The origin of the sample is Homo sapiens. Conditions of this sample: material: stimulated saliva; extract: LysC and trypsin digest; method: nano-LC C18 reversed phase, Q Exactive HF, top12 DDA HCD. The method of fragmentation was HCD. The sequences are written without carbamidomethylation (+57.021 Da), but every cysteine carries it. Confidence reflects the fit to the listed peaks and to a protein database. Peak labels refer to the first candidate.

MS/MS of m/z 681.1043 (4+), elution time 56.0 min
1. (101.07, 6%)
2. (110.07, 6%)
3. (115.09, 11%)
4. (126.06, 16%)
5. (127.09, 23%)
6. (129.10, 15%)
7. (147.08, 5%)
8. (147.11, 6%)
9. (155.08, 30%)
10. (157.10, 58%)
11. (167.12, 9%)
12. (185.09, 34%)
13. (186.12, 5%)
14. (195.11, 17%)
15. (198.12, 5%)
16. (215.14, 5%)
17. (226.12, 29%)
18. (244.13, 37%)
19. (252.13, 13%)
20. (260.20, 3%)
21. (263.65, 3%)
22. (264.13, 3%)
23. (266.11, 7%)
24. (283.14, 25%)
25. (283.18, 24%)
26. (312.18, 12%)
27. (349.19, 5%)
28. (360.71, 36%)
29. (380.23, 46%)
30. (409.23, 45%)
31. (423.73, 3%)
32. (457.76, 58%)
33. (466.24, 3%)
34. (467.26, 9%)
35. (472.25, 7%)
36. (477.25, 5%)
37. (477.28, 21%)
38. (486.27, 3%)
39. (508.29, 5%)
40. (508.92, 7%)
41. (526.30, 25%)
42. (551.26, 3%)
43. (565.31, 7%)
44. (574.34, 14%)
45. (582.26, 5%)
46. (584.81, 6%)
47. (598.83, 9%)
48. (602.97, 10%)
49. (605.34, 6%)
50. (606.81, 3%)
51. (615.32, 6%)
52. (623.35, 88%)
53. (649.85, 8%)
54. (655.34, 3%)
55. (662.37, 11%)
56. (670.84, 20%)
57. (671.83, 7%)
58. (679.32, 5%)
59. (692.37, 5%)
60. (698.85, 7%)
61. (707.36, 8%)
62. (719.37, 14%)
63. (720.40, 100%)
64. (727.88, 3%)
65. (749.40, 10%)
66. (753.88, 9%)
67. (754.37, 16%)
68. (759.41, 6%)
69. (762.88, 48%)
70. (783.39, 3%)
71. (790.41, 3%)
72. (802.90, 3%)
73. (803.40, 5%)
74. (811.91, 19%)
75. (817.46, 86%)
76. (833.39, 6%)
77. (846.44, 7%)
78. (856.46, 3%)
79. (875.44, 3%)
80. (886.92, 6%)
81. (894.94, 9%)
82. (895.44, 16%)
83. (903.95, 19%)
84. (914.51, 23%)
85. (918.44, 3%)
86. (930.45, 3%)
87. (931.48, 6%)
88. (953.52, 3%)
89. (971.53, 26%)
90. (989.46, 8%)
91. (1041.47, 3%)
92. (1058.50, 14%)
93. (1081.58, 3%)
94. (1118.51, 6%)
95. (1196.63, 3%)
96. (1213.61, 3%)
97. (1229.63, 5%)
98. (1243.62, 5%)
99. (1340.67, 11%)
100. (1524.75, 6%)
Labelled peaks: 147.08 -> y1 +Q; 244.13 -> y2 +P; 526.30 -> y5 +PGK; 263.65 -> y5^2; 623.35 -> y6 +P; 312.18 -> y6^2; 720.40 -> y7 +P; 360.71 -> y7^2; 817.46 -> y8 +P; 409.23 -> y8^2; 914.51 -> y9 +P; 457.76 -> y9^2; 971.53 -> y10 +G; 486.27 -> y10^2; 1196.63 -> y12 +PQ; 598.83 -> y12^2; 185.09 -> b2 +SP; 467.26 -> b5 +PGK; 692.37 -> b7 +PQ; 749.40 -> b8 +G; 846.44 -> b9 +P; 423.73 -> b9^2; 472.25 -> b10^2 +P; 584.81 -> b12^2 +PQ; 698.85 -> b15^2 +GGN; 1524.75 -> b16 +Q; 762.88 -> b16^2; 875.44 -> b18^2 +PQ; 903.95 -> b19^2 +G; 226.12 -> y2-H2O; 264.13 -> b3-H2O; 753.88 -> b16-H2O^2; 754.37 -> b16-NH3^2; 802.90 -> b17-NH3^2; 894.94 -> b19-H2O^2; 895.44 -> b19-NH3^2; 157.10 -> a2; 127.09 -> int. PG-CO; 155.08 -> int. PG; 167.12 -> int. PP-CO; 186.12 -> int. GK; 195.11 -> int. PP; 252.13 -> int. PPG; 283.14 -> int. PQG; 283.18 -> int. PGK; 349.19 -> int. GPPP; 380.23 -> int. PPGK; 477.25 -> int. PQGPP; 477.28 -> int. PPGKP; 508.29 -> int. PGKPQ; 551.26 -> int. PPQGGN; 565.31 -> int. PGKPQG; 574.34 -> int. PPPPGK; 582.26 -> int. PQGGNQ; 605.34 -> int. PPGKPQ; 101.07 -> imm Q; 803.40 -> b17-NH3^2+i
Match: SPPGKPQGPPPQGGNQPQGPPPPPGKPQ picked at isotope +1 (90%)
Backbone bonds with an ion: 17 of 27 | Precursor neutral mass: 2720.388 Da (M+1 peak) | Order taken from the database: S1-P2, P3-K5, P6-Q7, P11-Q12, G13-N15, P17-Q18, P24-K26